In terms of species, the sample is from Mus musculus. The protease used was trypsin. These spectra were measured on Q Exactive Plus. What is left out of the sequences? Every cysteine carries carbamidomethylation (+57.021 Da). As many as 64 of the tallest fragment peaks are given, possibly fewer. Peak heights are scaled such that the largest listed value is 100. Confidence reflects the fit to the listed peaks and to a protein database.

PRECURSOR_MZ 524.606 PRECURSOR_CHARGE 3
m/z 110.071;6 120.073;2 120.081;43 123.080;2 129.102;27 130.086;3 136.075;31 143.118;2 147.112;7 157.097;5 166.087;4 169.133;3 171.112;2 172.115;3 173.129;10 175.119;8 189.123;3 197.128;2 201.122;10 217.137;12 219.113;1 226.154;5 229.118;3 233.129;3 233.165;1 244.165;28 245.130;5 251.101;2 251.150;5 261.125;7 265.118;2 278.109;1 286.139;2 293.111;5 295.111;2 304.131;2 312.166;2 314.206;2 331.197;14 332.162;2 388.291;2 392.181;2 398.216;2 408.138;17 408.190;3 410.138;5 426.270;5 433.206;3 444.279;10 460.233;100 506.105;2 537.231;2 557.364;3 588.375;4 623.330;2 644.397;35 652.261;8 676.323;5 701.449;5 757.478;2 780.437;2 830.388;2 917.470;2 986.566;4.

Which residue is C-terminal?
K (lysine).

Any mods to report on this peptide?
None to report.

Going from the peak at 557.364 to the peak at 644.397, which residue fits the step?
The gap is 87.033, which matches serine (S), residue mass 87.032.

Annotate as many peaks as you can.
y1 +K = 147.112; y2 +P = 244.165; y3 +S = 331.197; y4 +L = 444.279; y5 +I = 557.364; y6 +S = 644.397; y7 +I = 757.478; b2 +MI = 245.130; b3 +Y = 408.190; b4 +E = 537.231; b5 +D = 652.261; y1-H2O = 129.102; y1-NH3 = 130.086; y2-H2O = 226.154; y3-H2O^2 = 157.097; y4-H2O = 426.270; a2 = 217.137; int(ISI) = 314.206; int(DYI) = 392.181; int(YED) = 408.138; imm(Y) = 136.075

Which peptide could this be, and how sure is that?
MIYEDYISILSPK (near certain)